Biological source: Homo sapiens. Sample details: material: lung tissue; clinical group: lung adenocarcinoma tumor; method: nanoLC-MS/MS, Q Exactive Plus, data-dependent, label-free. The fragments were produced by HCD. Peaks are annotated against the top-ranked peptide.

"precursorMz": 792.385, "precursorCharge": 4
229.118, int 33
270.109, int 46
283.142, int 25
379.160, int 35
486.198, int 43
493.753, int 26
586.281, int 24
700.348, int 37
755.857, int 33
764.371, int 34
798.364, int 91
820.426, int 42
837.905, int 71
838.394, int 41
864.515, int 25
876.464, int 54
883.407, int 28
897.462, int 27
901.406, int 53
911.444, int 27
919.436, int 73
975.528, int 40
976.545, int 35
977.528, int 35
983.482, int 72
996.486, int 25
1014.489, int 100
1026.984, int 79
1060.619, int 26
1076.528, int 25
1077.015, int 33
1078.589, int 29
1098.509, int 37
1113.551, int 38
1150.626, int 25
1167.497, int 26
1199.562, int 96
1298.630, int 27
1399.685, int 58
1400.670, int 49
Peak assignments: y7 820.426, y8 +Y 983.482, y9 +D 1098.509, y10 +T 1199.562, y11 +V 1298.630, y12 +T 1399.685, y12++ 700.348, y13++ +Q 764.371, y14++ +F 837.905, y15++ +Y 919.436, y17++ +SQ 1026.984, y18++ +V 1076.528, b8 901.406, b9 +L 1014.489, b10 +V 1113.551, y13-NH3++ 755.857, b8-H2O 883.407, b9-H2O 996.486, internal VE 229.118, internal SQY 379.160, internal EPC[Carbamidomethyl]V 486.198
Hits:
* AKEPC[Carbamidomethyl]VESLVSQYFQTVTDYGKDLMEK picked at isotope +1 - 90%
Modified residues: carbamidomethylation on C5 | Calculated mass: 3164.5046 Da | Bonds covered: 12 of 26 | Protein: Apolipoprotein A-II (APOA2, P02652) | Precursor neutral mass: 3165.511 Da (M+1 peak)